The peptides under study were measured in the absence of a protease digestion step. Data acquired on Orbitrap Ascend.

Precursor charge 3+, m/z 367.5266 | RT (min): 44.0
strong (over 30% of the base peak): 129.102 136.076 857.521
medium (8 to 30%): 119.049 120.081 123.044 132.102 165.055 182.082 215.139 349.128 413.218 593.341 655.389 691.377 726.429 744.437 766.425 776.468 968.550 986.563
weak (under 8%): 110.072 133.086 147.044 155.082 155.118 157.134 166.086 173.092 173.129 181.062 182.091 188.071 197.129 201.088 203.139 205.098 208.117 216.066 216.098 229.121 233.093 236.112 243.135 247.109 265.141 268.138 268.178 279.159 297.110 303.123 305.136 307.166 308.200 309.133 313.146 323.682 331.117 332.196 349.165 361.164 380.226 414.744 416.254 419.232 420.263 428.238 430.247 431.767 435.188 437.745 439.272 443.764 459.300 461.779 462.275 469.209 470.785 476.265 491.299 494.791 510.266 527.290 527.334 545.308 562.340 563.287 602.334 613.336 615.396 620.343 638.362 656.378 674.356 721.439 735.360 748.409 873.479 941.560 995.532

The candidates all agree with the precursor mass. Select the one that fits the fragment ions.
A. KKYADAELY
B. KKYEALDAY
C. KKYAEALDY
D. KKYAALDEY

C, KKYAEALDY. Count of matched b and y ions: 4 for A, 4 for B, 7 for C and 5 for D.

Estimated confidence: secure, 99%
Peak labels: 136.076 = immonium Y, 129.102 = b2++, 691.377 = b6, 182.082 = y1, 674.356 = b6-NH3, 620.343 = b5, 491.299 = b4, 435.188 = internal-YAEA, 602.334 = b5-H2O, 420.263 = b3, 297.110 = y2